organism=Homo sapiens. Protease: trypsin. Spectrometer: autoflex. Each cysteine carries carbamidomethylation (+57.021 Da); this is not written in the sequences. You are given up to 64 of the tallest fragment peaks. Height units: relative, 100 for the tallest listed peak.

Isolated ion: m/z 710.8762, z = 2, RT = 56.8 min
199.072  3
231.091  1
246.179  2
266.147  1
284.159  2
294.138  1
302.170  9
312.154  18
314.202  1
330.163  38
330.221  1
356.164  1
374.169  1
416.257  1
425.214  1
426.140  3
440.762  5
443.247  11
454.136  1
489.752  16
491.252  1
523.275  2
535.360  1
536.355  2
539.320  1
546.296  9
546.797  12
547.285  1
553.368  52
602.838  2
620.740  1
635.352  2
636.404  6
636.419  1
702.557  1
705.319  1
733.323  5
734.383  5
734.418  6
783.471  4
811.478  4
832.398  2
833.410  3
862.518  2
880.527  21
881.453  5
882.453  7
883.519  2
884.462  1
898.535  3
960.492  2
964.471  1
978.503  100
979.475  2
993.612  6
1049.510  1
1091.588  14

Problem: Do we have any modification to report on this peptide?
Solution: Yes: acetylation on the N-terminus and phosphorylation on T7.

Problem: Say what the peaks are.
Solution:
246.179 → y2 +VK
553.368 → y5 +PPI
734.383 → y6 +T[Phospho]
881.453 → y7 +F
978.503 → y8 +P
489.752 → y8 2+
1091.588 → y9 +L
546.296 → y9 2+
602.838 → y10 2+ +I
330.163 → b3 +[Acetyl]-SSI
443.247 → b4 +L
636.404 → y6-H3PO4
783.471 → y7-H3PO4
880.527 → y8-H3PO4
960.492 → y8-H2O
440.762 → y8-H3PO4 2+
993.612 → y9-H3PO4
199.072 → b2-H2O
312.154 → b3-H2O
302.170 → a3
426.140 → internal PFT[Phospho]
546.797 → y9 2+ 13C

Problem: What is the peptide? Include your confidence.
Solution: [Acetyl]-SSILPFT[Phospho]PPIVK - 0.99

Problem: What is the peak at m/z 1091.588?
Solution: The signal at m/z 1091.588 corresponds to y9, namely the last 9 residues (LPFTPPIVK), charge 1+.

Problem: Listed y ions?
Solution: y2, y5, y6, y7, y8, y9 and y10.

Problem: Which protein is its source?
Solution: Mothers against decapentaplegic homolog 3 (SMAD3, P84022), residues 2 to 13.